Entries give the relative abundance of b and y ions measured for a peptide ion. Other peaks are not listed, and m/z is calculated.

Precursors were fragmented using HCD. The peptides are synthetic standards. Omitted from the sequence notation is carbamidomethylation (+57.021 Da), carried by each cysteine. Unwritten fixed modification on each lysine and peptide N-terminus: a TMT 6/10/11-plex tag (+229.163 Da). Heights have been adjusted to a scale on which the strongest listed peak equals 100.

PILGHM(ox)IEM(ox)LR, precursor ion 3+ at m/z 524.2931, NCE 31
610.413(100) [b4+]
374.239(93) [b5++]
447.757(58) [b6++]
175.119(56) [y1+]
677.365(42) [y5+]
553.391(27) [b3+]
564.281(27) [y4+]
440.307(18) [b2+]
481.233(16) [y7++]
504.299(13) [b7++]
824.400(13) [y6+]
642.338(11) [b9++]
747.471(11) [b5+]
288.203(9) [y2+]
435.238(9) [y3+]
568.820(9) [b8++]
412.704(7) [y6++]
509.744(7) [y8++]

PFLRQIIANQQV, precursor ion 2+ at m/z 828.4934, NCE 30
769.954(100) [b11++]
705.925(59) [b10++]
641.895(21) [b9++]
1097.703(18) [b7+]
549.355(14) [b7++]
1168.740(14) [b8+]
1282.783(12) [b9+]
984.619(11) [b6+]
246.145(10) [y2+]
584.874(10) [b8++]
1410.842(10) [b10+]
492.813(6) [b6++]
474.291(5) [b2+]
559.283(5) [y5+]
374.203(4) [y3+]
587.375(4) [b3+]
672.367(4) [y6+]
743.477(4) [b4+]
488.246(3) [y4+]
871.535(3) [b5+]
1182.695(3) [y10+]
1329.764(3) [y11+]

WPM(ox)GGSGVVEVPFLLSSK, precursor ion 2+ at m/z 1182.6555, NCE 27
975.034(100) [y17++]
416.250(98) [b1+]
1020.629(79) [y7+]
550.340(29) [y3+]
1344.682(28) [b11+]
1119.698(14) [y8+]
463.308(13) [y2+]
1017.503(13) [b8+]
376.276(12) [y1+]
663.424(12) [y4+]
1248.740(12) [y9+]
1116.571(11) [b9+]
1347.808(9) [y10+]
1245.614(7) [b10+]
776.508(6) [y5+]
861.413(6) [b6+]
1949.062(6) [y17+]
660.338(3) [b3+]
717.359(3) [b4+]
1503.898(3) [y12+]

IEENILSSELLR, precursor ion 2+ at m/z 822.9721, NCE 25
175.119(100) [y1+]
343.254(100) [b1+]
1302.690(100) [y11+]
472.297(83) [b2+]
1173.647(83) [y10+]
401.287(67) [y3+]
941.551(67) [b6+]
1244.657(67) [b9+]
1470.825(67) [b11+]
601.339(50) [b3+]
704.394(50) [y6+]
817.478(50) [y7+]
828.466(50) [b5+]
1044.605(50) [y9+]
715.382(33) [b4+]
1357.741(33) [b10+]
930.562(17) [y8+]

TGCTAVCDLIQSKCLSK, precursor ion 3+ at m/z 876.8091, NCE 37
376.276(100) [y1+]
1094.481(100) [b8+]
767.973(80) [y9++]
819.423(80) [b6+]
331.218(60) [b1+]
463.308(60) [y2+]
736.422(60) [y4+]
576.392(40) [y3+]
590.860(40) [y6++]
649.318(40) [b4+]
654.889(40) [y7++]
905.502(40) [y11++]
1308.771(40) [y7+]
388.239(20) [b2+]
547.344(20) [y5++]
548.270(20) [b3+]
711.431(20) [y8++]
955.036(20) [y12++]
1083.560(20) [b15++]
1180.712(20) [y6+]
1207.565(20) [b9+]
1320.649(20) [b10+]